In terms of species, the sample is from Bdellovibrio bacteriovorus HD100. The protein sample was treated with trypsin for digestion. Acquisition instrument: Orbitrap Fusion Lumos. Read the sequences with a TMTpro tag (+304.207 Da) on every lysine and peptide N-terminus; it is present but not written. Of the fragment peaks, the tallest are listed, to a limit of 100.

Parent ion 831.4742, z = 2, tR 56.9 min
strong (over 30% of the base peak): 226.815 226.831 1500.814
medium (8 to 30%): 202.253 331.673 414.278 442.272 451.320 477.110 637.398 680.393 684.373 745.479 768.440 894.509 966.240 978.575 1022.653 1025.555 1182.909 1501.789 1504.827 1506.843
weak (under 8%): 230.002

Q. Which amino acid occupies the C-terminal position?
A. Lysine, K.

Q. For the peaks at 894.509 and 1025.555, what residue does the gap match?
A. The separation is 131.046, consistent with methionine (M) at residue mass 131.040.

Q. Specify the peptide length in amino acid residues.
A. The peptide is 9 residues long.

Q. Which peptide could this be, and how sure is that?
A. HGGQPIMWK
Match confidence: confident

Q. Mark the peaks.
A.
* 414.278 = a1
* 442.272 = b1
* 451.320 = y1
* 637.398 = y2
* 684.373 = b4
* 768.440 = y3
* 894.509 = b6
* 978.575 = y5
* 1025.555 = b7